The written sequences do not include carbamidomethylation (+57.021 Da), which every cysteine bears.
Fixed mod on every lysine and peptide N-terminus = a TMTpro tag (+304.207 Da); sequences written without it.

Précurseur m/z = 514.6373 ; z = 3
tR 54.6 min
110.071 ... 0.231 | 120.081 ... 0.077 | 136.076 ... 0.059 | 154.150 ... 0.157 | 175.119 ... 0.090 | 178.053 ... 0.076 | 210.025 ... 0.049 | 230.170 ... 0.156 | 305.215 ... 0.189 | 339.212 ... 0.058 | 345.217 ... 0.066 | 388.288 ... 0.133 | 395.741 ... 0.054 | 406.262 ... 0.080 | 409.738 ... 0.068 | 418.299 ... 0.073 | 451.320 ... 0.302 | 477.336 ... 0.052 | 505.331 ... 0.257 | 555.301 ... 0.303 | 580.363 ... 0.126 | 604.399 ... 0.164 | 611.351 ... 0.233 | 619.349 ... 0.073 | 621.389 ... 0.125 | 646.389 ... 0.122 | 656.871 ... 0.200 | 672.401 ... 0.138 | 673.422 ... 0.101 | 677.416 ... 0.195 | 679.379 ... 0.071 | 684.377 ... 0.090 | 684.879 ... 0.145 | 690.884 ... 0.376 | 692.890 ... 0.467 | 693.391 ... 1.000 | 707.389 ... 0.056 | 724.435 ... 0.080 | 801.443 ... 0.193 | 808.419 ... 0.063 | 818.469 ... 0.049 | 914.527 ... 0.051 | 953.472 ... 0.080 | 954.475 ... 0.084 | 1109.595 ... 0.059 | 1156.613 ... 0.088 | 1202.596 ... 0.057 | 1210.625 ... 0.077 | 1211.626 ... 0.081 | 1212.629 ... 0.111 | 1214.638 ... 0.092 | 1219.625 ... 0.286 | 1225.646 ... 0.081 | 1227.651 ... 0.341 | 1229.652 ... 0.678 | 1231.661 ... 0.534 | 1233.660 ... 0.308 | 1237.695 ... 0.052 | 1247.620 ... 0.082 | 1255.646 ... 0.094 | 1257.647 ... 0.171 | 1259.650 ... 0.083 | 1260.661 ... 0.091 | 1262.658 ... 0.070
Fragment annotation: [(305.215, "cleaved tag"), (345.217, "b3^2"), (409.738, "b4^2"), (418.299, "b1"), (451.320, "y1"), (611.351, "y2"), (672.401, "b3-NH3"), (724.435, "y3"), (801.443, "b4-NH3"), (818.469, "b4"), (914.527, "b5-NH3")]
Peptide candidates: {"IRDELCK": "90%"}
Mods: only the fixed ones
Chemical formula: C54[13C]14H118N14[15N]4O19S
Calculated mass: 1540.8892 Da
Error: +0.5 ppm
Explained intensity: 14%
Protein's organism: Mus musculus
Precursor neutral mass: 1540.890 Da

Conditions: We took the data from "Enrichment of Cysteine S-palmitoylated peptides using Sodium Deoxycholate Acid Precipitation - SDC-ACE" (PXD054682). Organisms in this study: Acyrthosiphon pisum and Mus musculus. Cleavage enzyme: trypsin. Acquired with HCD fragmentation.